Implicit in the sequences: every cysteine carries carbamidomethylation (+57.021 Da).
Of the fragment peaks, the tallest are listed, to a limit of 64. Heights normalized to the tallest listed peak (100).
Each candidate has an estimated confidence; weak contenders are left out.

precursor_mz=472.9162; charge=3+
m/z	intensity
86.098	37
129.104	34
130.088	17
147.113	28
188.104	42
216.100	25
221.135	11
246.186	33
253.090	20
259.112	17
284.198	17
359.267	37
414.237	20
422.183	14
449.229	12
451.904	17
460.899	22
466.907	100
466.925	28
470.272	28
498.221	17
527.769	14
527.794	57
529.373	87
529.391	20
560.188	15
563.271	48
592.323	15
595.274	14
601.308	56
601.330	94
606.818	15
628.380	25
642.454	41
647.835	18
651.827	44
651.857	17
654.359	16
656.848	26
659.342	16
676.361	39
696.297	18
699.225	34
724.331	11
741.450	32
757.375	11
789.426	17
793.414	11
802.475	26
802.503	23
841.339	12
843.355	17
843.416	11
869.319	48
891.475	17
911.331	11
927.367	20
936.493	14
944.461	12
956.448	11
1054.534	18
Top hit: NTFDHCLGLLVK
Estimated confidence: 90%
Not ruled out: none found
Formula: C63H101N17O18S
Theoretical neutral mass: 1415.7231 Da
Share of listed intensity explained: 46%
Bonds covered: 10 of 11
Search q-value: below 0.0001
Residues whose order the peaks leave open: G8-L9
Marked peaks: y1 = 147.113; y2 = 246.186; y3 = 359.267; y5 = 529.373; y6 = 642.454; y7 = 802.475; y8(2+) = 470.272; y9(2+) = 527.794; y10(2+) = 601.330; y11(2+) = 651.857; b2 = 216.100; y1-H2O = 129.104; y1-NH3 = 130.088; y10-H2O(2+) = 592.323; b8-H2O = 927.367; a2 = 188.104; parent-H2O(3+) = 466.907; int LGL = 284.198; Imm-L/I = 86.098

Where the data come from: Sample: Homo sapiens. Proteins were cut into peptides with trypsin. The peptides were measured on TripleTOF 5600.